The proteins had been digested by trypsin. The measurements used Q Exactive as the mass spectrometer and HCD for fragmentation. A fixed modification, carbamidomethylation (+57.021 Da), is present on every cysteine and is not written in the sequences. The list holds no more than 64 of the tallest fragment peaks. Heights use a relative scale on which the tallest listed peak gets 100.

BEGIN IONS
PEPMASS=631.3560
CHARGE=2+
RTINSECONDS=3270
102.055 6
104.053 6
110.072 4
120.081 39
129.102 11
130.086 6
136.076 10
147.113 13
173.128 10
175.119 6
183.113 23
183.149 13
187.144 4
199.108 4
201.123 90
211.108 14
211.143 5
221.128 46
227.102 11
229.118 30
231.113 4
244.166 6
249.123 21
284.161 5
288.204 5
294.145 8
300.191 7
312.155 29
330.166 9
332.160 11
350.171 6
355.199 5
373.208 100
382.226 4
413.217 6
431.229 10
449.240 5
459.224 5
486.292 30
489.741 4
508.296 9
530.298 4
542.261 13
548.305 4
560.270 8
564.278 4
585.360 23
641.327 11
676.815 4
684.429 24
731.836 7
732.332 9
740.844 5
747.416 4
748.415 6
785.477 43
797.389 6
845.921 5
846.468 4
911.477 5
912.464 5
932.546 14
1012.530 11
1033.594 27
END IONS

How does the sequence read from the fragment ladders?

Precursor neutral mass is 1260.697 Da (m/z 631.3560, charge state 2+).

Beginning at water plus a proton (19.018), read the y ions from the C-terminus:
y1 147.113: +128.095 = K
y3 373.208: +226.095 = a gap that could be E + P
y4 486.292: +113.084 = L/I
y5 585.360: +99.068 = V
y6 684.429: +99.069 = V
y7 785.477: +101.048 = T
y8 932.546: +147.069 = F
y9 1033.594: +101.048 = T
MH+ exceeds the last y ion by 228.11, corresponding to a gap that could be D + L/I, or E + V, or M + P

b-ion ladder, read starting at the N-terminus, from a single proton (1.007):
b2 229.118: +228.111 = a gap that could be D + L/I, or E + V, or M + P
b3 330.166: +101.048 = T

Partial sequence: <228.111>TFTVVL<226.095>K. Mass does not tell L from I, so L stands for either.

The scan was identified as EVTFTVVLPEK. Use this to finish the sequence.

228.111: EV, 228.111 by calculation
226.095: PE, 226.095 by calculation
Its calculated mass is 1260.697 Da, and the precursor gives 1260.697.

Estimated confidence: very high, 99%
Ions assigned: 102.055 [a1]; 120.081 [imm F]; 129.102 [y1-H2O]; 130.086 [y1-NH3]; 147.113 [y1]; 183.149 [LP-CO internal]; 199.108 [PE-CO internal]; 201.123 [a2]; 211.108 [b2-H2O]; 211.143 [LP internal]; 221.128 [TF-CO internal]; 227.102 [PE internal]; 229.118 [b2]; 231.113 [TF-H2O internal]; 249.123 [TF internal]; 300.191 [TVV internal]; 312.155 [b3-H2O]; 330.166 [b3]; 332.160 [TFT-H2O internal]; 350.171 [TFT internal]; 355.199 [y3-H2O]; 373.208 [y3]; 449.240 [VTFT internal]; 459.224 [b4-H2O]; 486.292 [y4]; 508.296 [y9-H2O^2+]; 560.270 [b5-H2O]; 585.360 [y5]; 684.429 [y6]; 785.477 [y7]; 932.546 [y8]; 1033.594 [y9]